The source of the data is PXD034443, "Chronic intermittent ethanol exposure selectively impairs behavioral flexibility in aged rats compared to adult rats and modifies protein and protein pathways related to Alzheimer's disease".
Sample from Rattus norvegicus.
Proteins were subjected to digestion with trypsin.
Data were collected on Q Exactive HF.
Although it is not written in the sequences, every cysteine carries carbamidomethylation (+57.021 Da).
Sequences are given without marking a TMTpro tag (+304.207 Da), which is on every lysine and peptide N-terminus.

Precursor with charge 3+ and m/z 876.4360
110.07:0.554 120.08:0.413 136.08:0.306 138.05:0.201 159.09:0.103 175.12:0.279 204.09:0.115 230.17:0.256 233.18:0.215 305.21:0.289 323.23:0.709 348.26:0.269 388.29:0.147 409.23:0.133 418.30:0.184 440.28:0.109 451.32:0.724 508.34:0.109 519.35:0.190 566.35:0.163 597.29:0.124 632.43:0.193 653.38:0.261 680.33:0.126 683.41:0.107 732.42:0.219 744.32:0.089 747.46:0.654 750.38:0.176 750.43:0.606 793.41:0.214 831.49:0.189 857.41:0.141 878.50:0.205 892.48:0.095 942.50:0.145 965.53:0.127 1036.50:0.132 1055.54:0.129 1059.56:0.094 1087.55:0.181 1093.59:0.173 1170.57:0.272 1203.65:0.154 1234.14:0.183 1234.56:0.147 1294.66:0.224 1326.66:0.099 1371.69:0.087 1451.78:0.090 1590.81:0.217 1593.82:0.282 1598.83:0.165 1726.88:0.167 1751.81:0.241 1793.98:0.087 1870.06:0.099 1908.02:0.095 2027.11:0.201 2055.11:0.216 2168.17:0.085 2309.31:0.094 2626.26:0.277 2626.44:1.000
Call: TIIDMSSANGVDYVIM[Oxidation]GMPHR
Confidence in the match: 0.95
Modifications: oxidation on M16; Molecular formula: C106[13C]7H184N28[15N]2O35S3; Calculated monoisotopic mass: 2626.2878 Da; Mass error: -0.6 ppm; Share of listed intensity explained: 32%; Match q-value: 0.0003; Residues whose order the peaks leave open: T1-I2, S7-G10, D12-V14, G17-M18, P19-H20
Annotated peaks: 110.07 -> immonium H, 136.08 -> immonium Y, 175.12 -> y1, 305.21 -> tag ion, 409.23 -> y3, 519.35 -> b2, 597.29 -> y5, 632.43 -> b3, 680.33 -> y6-CH4SO, 744.32 -> y6, 747.46 -> b4, 793.41 -> y7-CH4SO, 857.41 -> y7, 878.50 -> b5, 892.48 -> y8-CH4SO, 965.53 -> b6, 1055.54 -> y9-CH4SO, 1170.57 -> y10-CH4SO, 1234.56 -> y10, 1294.66 -> b10, 1326.66 -> y12-CH4SO